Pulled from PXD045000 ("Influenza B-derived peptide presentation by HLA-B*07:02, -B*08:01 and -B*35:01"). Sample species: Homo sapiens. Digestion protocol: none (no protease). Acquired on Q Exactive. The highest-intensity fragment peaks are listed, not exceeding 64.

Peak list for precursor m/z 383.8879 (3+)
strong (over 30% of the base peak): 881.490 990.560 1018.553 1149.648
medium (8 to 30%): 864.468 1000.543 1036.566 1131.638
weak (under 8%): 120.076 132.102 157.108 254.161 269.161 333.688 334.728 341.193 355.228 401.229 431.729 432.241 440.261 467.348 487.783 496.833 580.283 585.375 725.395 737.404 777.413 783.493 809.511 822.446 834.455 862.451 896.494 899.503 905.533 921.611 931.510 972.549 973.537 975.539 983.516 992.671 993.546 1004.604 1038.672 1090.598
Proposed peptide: RPSVLRGDHL 99%
Chemical formula: C49H84N18O14
Precursor mass error: +0.4 ppm
Intensity explained: 77%
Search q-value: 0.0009
Protein match: Helicase MOV-10 (MOV10, Q9HCE1)
Species: Homo sapiens
Order not fixed by the main ion series: L5-R6, G7-D8
Assignments: 132.10 is y1; 269.16 is y2; 896.49 is y8; 993.55 is y9; 254.16 is b2; 341.19 is b3; 440.26 is b4; 355.23 is b6++; 881.49 is b8; 1018.55 is b9; 580.28 is y5-NH3; 975.54 is y9-H2O; 864.47 is b8-NH3; 432.24 is b8-H2O++; 1000.54 is b9-H2O; 990.56 is a9; 1149.65 is precursor